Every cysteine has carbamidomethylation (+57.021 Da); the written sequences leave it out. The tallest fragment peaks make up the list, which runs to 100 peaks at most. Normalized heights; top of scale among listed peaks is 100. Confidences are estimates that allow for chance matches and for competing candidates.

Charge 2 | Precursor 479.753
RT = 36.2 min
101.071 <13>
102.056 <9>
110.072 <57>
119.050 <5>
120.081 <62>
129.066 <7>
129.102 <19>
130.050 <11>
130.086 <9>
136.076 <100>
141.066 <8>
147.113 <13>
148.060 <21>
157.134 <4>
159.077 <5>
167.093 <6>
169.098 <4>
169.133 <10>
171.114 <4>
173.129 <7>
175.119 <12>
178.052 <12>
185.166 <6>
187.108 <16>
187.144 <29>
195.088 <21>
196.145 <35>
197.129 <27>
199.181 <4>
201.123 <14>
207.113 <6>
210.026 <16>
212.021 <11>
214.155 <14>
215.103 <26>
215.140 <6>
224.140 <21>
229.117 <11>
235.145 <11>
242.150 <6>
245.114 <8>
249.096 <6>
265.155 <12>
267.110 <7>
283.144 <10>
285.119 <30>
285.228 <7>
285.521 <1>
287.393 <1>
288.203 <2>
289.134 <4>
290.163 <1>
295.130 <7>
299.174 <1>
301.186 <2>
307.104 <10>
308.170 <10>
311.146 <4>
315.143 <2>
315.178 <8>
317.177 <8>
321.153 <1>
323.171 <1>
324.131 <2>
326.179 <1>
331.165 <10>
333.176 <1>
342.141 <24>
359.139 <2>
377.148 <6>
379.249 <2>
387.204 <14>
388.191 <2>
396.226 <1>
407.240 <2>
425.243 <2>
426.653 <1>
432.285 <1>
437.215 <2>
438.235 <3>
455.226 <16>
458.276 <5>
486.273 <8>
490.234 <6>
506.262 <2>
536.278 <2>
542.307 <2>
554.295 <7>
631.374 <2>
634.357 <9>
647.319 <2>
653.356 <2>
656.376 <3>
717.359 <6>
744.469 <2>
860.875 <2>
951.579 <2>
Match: QLYVLGHE
Estimated confidence: very high, 99%
Alternative assignments: none found
Elemental formula: C44H67N11O13 | Theoretical neutral mass: 957.4920 Da | Bond coverage: 6 of 7 | Measured neutral mass: 957.491 Da | Specificity: one end was not made by the enzyme | Stretches of unproven order: Q1-L2
Assignments:
m/z 148.060: y1+
m/z 285.119: y2+
m/z 342.141: y3+
m/z 455.226: y4+
m/z 554.295: y5+
m/z 717.359: y6+
m/z 242.150: b2+
m/z 130.050: y1-H2O+
m/z 267.110: y2-H2O+
m/z 324.131: y3-H2O+
m/z 437.215: y4-H2O+
m/z 536.278: y5-H2O+
m/z 224.140: b2-H2O+
m/z 387.204: b3-H2O+
m/z 388.191: b3-NH3+
m/z 486.273: b4-H2O+
m/z 656.376: b6-H2O+
m/z 101.071: a1+
m/z 214.155: a2+
m/z 308.170: internal LGH
m/z 407.240: internal VLGH
m/z 102.056: immonium E
m/z 110.072: immonium H
m/z 136.076: immonium Y

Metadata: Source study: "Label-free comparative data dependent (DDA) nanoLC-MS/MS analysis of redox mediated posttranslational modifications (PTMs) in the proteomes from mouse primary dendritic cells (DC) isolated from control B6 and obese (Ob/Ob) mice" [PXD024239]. Organism(s): Mus musculus. Cleavage enzyme: trypsin. Data acquired on Q Exactive HF.